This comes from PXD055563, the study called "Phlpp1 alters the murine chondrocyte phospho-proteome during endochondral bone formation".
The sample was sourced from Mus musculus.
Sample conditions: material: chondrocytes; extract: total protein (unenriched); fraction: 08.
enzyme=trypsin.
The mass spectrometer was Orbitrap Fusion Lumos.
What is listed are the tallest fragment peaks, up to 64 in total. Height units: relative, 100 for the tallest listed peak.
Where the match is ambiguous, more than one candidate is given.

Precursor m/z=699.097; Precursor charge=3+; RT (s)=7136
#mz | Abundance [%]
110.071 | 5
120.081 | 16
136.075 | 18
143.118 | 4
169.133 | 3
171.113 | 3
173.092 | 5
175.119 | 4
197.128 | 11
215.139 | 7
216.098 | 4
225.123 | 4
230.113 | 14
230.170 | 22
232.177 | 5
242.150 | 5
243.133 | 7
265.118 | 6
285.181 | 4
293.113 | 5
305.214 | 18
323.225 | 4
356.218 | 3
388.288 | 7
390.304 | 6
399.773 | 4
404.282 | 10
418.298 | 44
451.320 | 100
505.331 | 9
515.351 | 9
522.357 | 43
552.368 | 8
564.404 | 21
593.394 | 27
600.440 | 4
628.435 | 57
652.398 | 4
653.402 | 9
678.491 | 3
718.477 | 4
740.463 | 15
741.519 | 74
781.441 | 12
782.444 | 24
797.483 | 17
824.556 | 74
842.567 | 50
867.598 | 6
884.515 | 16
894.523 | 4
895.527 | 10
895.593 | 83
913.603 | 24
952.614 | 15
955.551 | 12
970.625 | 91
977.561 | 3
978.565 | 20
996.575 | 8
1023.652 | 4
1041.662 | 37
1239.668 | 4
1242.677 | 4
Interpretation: [TMTpro]-LPLLTAGAVASGFAAK[TMTpro] (0.99)
Calculated monoisotopic mass: 2094.2698 Da; Matched intensity: 78%; Organism: Mus musculus; Precursor neutral mass: 2094.269 Da; Order not fixed by the main ion series: none
Identified fragments: 451.32 y1+, 522.36 y2+, 593.39 y3+, 740.46 y4+, 797.48 y5+, 884.52 y6+, 955.55 y7+, 418.30 b1+, 515.35 b2+, 628.44 b3+, 741.52 b4+, 842.57 b5+, 913.60 b6+, 970.63 b7+, 1041.66 b8+, 505.33 y2-NH3+, 824.56 b5-H2O+, 895.59 b6-H2O+, 952.61 b7-H2O+, 1023.65 b8-H2O+, 390.30 a1+, 600.44 a3+, 143.12 AV-CO internal, 171.11 AV internal, 173.09 TA internal, 197.13 LT-H2O internal, 215.14 LT internal, 216.10 ASG internal, 230.11 TAG internal, 242.15 AVA internal, 120.08 immonium F, 305.21 whole tag